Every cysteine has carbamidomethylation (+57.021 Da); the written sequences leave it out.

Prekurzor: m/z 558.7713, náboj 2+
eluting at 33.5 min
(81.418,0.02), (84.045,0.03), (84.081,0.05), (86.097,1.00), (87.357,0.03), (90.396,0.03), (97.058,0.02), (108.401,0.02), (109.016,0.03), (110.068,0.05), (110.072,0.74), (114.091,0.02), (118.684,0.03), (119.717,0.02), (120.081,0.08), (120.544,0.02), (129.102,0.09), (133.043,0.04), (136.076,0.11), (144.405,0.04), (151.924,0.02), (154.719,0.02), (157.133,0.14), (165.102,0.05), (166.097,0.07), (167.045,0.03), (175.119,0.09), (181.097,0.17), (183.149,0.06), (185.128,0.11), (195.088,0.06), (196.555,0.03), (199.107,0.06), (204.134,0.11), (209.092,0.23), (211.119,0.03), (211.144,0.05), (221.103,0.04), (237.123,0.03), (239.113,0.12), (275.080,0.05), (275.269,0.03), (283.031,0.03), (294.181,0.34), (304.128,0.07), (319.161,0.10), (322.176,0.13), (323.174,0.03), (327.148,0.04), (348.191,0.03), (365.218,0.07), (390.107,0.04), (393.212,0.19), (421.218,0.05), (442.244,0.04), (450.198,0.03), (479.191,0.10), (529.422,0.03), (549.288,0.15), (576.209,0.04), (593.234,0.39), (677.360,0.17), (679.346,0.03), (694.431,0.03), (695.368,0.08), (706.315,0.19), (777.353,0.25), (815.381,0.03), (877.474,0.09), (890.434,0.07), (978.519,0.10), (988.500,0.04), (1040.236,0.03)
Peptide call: EPIAINCDGK - 99%
Formula: C46H77N13O17S
Precursor error: -0.1 ppm
Matched intensity: 50%
Cleavages seen: 7 of 9
Measured neutral mass: 1115.528 Da
Peak labels:
imm. E-18	84.05
imm. K-17	84.08
imm. L/I	86.10
y1-18	129.10
imm. C(cam)	133.04
int. IA-28	157.13
int. PI-28	183.15
int. IA	185.13
a2	199.11
y2	204.13
b2-18	209.09
int. PI	211.14
int. NC	275.08
y3	319.16
b3-18	322.18
int. NCD	390.11
b4-18	393.21
y4	479.19
y5-17	576.21
y5	593.23
y6	706.32
y7	777.35
y8	890.43

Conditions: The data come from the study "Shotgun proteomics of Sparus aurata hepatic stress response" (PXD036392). The sample is from Sparus aurata. Sample conditions: material: liver; trial: net handling; time: 45 days. The protease used was trypsin. The experiment used Q Exactive as its mass spectrometer.